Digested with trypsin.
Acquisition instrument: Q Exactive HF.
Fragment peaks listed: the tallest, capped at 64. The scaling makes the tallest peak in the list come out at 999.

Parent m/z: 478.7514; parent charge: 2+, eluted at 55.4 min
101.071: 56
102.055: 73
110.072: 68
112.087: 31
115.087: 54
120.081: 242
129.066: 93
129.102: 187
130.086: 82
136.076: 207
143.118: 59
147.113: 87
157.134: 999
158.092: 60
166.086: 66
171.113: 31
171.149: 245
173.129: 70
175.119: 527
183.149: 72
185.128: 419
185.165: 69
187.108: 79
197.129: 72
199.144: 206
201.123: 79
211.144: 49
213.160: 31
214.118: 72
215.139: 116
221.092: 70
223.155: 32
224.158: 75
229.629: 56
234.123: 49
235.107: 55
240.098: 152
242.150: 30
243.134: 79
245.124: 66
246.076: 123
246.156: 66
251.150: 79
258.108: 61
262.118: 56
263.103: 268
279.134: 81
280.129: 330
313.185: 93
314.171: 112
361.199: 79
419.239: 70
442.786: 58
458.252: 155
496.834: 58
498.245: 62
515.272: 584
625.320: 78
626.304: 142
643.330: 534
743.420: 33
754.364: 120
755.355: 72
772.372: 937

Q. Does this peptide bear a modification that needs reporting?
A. No, none to report.

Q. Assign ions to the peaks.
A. 101.071 is Imm-Q, 102.055 is Imm-E, 112.087 is Imm-R-NH3, 157.134 is a2, 158.092 is y1-NH3, 175.119 is y1, 185.128 is b2, 215.139 is int. LE-CO, 240.098 is int. EQ-H2O, 243.134 is int. LE, 258.108 is int. EQ, 314.171 is b3, 361.199 is y2, 458.252 is y3, 498.245 is y4-NH3, 515.272 is y4, 626.304 is y5-NH3, 643.330 is y5, 754.364 is y6-H2O, 772.372 is y6

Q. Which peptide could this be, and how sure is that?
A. ALEQGPWR (almost certain, 99%)

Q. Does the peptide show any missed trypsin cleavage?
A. Zero.

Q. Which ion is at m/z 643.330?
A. Identity of m/z 643.330: y5 - the last 5 residues (QGPWR), charge 1+.

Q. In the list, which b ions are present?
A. b2 and b3.